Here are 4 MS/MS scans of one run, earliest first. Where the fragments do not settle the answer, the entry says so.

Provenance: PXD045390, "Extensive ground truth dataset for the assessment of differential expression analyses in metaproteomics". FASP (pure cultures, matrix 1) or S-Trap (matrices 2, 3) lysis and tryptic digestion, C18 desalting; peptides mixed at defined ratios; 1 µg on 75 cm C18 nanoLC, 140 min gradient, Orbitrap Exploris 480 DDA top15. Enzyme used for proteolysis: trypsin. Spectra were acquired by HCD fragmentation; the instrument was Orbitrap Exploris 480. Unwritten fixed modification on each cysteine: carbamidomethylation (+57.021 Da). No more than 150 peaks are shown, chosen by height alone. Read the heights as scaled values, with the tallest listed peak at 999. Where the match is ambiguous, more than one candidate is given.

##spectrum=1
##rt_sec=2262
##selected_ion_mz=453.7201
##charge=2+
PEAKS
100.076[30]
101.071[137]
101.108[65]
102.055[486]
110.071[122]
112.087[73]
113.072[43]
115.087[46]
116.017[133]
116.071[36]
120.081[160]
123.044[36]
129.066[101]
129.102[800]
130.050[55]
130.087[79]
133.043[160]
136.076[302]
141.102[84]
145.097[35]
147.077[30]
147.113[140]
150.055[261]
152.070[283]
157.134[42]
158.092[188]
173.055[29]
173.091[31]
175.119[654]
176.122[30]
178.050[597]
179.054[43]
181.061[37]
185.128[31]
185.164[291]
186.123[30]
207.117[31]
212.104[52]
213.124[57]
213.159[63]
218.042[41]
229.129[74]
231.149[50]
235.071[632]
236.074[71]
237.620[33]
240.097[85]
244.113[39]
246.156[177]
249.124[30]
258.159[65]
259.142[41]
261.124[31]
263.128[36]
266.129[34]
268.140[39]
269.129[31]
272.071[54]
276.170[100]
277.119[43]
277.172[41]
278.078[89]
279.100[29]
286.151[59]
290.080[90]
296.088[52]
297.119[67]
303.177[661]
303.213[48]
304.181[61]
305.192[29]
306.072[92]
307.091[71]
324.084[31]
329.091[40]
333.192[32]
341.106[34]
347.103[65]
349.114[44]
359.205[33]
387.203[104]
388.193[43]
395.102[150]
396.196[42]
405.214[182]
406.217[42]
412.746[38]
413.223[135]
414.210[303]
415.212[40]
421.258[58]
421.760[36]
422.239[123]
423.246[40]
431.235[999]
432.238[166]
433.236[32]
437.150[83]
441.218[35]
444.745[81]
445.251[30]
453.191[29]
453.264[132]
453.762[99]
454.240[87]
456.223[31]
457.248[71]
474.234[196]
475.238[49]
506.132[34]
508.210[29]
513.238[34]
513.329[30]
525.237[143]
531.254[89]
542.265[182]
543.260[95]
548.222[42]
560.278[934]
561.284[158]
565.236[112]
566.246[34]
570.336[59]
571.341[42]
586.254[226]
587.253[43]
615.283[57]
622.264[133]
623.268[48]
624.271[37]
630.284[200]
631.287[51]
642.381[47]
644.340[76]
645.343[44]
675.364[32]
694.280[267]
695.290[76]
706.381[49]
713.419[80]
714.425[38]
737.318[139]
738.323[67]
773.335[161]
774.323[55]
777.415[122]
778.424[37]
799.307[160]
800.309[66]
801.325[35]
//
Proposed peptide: not identified

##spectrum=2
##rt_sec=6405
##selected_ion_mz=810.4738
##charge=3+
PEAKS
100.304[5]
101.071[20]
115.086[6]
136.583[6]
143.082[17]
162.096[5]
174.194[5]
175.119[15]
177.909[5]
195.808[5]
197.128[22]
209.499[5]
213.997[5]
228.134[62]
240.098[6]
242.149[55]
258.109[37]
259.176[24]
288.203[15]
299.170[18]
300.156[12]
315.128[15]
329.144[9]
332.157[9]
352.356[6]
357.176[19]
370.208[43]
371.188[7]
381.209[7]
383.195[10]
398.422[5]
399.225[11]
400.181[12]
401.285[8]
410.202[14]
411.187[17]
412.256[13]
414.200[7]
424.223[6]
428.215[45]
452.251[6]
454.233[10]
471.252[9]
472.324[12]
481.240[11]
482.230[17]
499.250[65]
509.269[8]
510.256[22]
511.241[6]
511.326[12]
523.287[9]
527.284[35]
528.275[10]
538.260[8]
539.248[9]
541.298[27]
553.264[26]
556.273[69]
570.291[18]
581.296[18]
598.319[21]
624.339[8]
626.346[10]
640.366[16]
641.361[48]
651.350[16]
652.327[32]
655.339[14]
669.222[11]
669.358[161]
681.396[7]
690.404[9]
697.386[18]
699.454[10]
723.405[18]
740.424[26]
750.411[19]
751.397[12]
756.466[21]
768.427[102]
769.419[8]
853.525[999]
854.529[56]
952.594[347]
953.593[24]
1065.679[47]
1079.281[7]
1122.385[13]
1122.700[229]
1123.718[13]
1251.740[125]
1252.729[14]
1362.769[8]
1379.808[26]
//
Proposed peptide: none found

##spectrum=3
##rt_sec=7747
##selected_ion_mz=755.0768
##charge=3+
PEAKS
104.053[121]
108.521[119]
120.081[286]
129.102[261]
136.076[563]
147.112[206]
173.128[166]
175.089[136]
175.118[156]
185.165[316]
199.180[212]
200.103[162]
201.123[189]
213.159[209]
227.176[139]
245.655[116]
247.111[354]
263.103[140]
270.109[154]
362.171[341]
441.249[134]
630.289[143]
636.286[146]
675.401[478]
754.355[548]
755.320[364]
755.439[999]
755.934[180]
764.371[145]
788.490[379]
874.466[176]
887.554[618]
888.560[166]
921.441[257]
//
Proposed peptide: unassigned

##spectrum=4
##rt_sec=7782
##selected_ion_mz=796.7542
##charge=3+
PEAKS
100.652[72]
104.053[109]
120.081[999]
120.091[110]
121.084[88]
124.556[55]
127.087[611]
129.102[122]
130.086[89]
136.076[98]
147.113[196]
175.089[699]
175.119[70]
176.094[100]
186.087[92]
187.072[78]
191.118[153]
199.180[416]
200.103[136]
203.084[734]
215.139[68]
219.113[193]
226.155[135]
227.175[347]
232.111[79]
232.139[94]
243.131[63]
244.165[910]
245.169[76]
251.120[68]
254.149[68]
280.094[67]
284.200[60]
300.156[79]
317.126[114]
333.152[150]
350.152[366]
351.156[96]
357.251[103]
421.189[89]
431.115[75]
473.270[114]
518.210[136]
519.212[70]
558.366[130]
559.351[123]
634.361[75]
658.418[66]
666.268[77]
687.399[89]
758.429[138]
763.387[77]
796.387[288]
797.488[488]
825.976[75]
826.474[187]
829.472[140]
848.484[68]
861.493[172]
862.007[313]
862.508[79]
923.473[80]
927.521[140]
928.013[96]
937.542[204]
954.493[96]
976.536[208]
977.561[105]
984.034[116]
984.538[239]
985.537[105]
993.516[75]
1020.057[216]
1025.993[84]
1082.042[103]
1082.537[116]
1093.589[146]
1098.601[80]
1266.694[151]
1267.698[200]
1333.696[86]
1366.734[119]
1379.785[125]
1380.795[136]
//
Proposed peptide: unidentified